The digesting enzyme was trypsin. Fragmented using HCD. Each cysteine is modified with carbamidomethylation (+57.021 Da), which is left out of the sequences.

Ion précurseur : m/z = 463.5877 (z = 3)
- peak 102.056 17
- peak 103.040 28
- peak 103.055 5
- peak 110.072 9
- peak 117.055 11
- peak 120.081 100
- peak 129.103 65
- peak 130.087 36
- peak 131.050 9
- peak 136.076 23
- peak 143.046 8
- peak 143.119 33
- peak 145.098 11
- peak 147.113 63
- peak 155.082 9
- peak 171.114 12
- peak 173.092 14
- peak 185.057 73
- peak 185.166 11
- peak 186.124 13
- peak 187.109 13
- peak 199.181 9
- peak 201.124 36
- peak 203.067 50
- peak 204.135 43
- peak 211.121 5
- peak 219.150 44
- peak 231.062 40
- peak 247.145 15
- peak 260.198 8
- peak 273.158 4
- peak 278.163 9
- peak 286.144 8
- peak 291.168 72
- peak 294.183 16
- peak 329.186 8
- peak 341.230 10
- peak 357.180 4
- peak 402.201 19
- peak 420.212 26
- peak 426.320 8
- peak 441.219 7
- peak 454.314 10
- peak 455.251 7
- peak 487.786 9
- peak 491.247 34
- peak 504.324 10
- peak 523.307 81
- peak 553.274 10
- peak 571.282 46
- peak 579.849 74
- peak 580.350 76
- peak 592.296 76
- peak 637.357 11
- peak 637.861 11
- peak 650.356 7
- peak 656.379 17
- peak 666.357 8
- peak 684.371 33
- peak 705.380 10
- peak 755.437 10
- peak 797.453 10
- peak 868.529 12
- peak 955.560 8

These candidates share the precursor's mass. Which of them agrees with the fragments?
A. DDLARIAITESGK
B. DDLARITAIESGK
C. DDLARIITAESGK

Candidate C.

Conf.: very high, 99%
What each peak is:
102.056	imm(E)
129.103	y1-H2O
130.087	y1-NH3
145.098	int. TA-CO
147.113	y1
155.082	int. TA-H2O
173.092	int. TA
186.124	y2-H2O
187.109	y2-NH3
203.067	a2
204.135	y2
231.062	b2
273.158	y3-H2O
286.144	b5++
291.168	y3
341.230	int. LAR
402.201	y4-H2O
420.212	y4
454.314	int. LARI
487.786	y9++
491.247	y5
523.307	y10++
553.274	b5-H2O
571.282	b5
579.849	y11++
580.350	y11++ isotope
592.296	y6
637.357	y12++
637.861	y12++ isotope
656.379	a6
666.357	b6-H2O
684.371	b6
705.380	y7
797.453	b7